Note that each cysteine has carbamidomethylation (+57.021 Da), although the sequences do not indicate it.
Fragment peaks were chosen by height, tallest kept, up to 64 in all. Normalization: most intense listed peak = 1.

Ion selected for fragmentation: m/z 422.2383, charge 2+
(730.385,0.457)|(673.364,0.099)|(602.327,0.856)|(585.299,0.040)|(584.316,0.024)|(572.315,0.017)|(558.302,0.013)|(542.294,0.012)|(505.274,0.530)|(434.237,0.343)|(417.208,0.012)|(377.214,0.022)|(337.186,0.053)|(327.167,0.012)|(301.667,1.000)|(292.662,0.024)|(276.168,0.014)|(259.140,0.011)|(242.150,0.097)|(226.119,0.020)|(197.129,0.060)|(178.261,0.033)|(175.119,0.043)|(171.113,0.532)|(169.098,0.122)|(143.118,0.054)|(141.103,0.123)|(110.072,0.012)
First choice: LGAPAGTTR (very strong, 99%)
Modifications: none | Calculated monoisotopic mass: 842.4610 Da | Mass error: +1.2 ppm | Source protein: Serine hydroxymethyltransferase (glyA, Q2KA25) | Protein positions: 369-377 | Precursor neutral mass: 842.462 Da | Stretches of unproven order: none
Fragment ions: 175.119 [y1 +R], 276.168 [y2 +T], 377.214 [y3 +T], 434.237 [y4 +G], 505.274 [y5 +A], 602.327 [y6 +P], 301.667 [y6²⁺], 673.364 [y7 +A], 337.186 [y7²⁺], 730.385 [y8 +G], 171.113 [b2 +LG], 242.150 [b3 +A], 259.140 [y2-NH3], 417.208 [y4-NH3], 584.316 [y6-H2O], 585.299 [y6-NH3], 292.662 [y6-H2O²⁺], 143.118 [a2], 141.103 [internal AP-CO], 169.098 [internal AP], 226.119 [internal GAP], 327.167 [internal PAGT]

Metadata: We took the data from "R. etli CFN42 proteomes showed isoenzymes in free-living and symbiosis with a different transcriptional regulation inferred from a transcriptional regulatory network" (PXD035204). This sample is of Rhizobium etli CFN 42 origin. Sample details: strain: CFN42; material: free-living cells; setting: free-living culture; time: 6 h growth; medium: minimal medium with ammonium chloride and succinate. Protease: trypsin. Fragmentation was carried out by HCD, with LTQ as the instrument.